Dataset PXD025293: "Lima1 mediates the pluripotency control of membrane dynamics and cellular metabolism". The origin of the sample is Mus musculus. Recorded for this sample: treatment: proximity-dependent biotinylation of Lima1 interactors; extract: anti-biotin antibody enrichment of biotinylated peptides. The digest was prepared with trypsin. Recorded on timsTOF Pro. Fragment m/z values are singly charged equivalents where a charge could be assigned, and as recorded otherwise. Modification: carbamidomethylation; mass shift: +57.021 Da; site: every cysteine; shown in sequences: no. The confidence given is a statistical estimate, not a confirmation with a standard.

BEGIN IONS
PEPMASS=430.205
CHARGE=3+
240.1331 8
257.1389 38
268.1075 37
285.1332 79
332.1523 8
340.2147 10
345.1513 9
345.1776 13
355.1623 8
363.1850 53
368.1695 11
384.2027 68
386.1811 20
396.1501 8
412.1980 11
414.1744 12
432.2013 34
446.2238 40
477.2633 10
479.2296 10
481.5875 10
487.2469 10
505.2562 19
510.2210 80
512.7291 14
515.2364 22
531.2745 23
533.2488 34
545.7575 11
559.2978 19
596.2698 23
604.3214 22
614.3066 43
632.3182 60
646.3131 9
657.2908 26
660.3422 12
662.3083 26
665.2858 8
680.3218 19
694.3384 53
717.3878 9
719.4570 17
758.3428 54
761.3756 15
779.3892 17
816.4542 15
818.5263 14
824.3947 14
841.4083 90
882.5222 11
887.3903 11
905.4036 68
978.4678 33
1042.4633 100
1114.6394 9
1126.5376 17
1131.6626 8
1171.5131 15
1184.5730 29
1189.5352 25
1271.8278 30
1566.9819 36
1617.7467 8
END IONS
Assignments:
- b4-H2O++, 257.14
- int. FH, 285.13
- y3-H2O, 345.18
- y3, 363.19
- int. HFT-H2O, 368.17
- b3, 384.20
- int. HFT, 386.18
- int. FHF, 432.20
- y4-CH4SO, 446.22
- y4, 510.22
- y8-H2O++, 512.73
- b4, 531.27
- int. FHFT, 533.25
- a5, 604.32
- b5-H2O, 614.31
- b5, 632.32
- y5, 657.29
- y6-CH4SO, 694.34
- y6, 758.34
- b6-H2O, 761.38
- b6, 779.39
- y7-CH4SO, 841.41
- y7-H2O, 887.39
- y7, 905.40
- y8-CH4SO, 978.47
- y8, 1042.46
- y9-H2O, 1171.51
- y9, 1189.54
Possible identities:
1. VFHFTFM(ox)SEK (99%)
PTMs: oxidation on M7
Monoisotopic mass: 1287.5958 Da
Bonds covered: 7 of 9
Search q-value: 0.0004
Order not fixed by the main ion series: S8-K10